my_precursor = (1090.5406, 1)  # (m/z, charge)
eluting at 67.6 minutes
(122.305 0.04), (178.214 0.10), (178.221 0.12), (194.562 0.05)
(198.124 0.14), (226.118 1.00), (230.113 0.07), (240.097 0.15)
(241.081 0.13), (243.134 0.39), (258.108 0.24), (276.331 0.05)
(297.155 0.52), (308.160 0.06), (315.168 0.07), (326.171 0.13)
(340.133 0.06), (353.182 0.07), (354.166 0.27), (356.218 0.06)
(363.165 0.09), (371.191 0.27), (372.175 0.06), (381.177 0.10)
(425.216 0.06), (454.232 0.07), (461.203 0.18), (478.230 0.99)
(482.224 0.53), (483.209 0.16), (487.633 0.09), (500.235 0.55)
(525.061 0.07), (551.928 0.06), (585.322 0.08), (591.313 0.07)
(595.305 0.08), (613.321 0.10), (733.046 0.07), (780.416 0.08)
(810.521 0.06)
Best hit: QELEIPQAY (very high, 99%)
Molecular formula: C49H75N11O17 | Error: -0.8 ppm | Bond coverage: 5 of 8 | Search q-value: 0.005 | Protein's organism: Homo sapiens | Observed mass: 1089.533 Da | Order not shown by the fragments: Q1-E2, Q7-Y9
Matched peaks: int. PQ-CO = 198.124 | int. PQ = 226.118 | a2 = 230.113 | int. EL = 243.134 | b2 = 258.108 | int. PQA = 297.155 | int. ELE-H2O = 354.166 | int. LEI = 356.218 | y3-H2O = 363.165 | b3 = 371.191 | int. ELE = 372.175 | y3 = 381.177 | y4-NH3 = 461.203 | y4 = 478.230 | b4-H2O = 482.224 | b4-NH3 = 483.209 | b4 = 500.235 | a5 = 585.322 | y5 = 591.313 | b5-H2O = 595.305 | b5 = 613.321

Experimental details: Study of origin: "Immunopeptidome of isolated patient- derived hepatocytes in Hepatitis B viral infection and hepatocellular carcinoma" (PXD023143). Species sampled: Homo sapiens. The sample: extract: HLA-I bound peptides (immunoprecipitation). Prep note: protease digestion skipped. MS2 spectra: HCD, acquired on Orbitrap Fusion Lumos.